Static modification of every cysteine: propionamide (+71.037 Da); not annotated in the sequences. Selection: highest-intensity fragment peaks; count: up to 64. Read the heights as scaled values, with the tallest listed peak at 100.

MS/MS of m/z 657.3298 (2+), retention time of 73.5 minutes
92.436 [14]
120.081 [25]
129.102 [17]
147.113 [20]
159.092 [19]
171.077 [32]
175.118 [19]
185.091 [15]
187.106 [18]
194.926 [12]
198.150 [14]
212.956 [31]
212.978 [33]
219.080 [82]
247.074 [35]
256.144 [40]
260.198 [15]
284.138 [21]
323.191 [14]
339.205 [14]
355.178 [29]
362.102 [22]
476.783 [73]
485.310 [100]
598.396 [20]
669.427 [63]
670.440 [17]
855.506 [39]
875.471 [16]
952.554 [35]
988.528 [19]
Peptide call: DMDPWALPQLK
Chance of being right: 99%
Theoretical neutral mass: 1312.6486 Da | Error: -2.7 ppm | Protein match: Solute carrier family 34 member 3 (SLC34A3, G3MXY5) | Species: Bos taurus | Neutral mass: 1312.645 Da
Peak identities: 129.102 -> y1-H2O+; 147.113 -> y1+; 159.092 -> W immonium; 219.080 -> a2+; 247.074 -> b2+; 256.144 -> int(PW-CO); 260.198 -> y2+; 284.138 -> int(PW); 339.205 -> int(LPQ); 355.178 -> int(PWA); 362.102 -> b3+; 476.783 -> y8++; 485.310 -> y4+; 598.396 -> y5+; 669.427 -> y6+; 855.506 -> y7+; 952.554 -> y8+

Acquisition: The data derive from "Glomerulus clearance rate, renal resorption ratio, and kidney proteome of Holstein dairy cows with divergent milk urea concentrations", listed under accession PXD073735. The biological material was derived from Bos taurus. The sample: strain: German Holstein; material: kidney cortex and medulla; medium: total mixed ration, 15% crude protein. Cleaved with trypsin. Mass spectrometer: Q Exactive HF.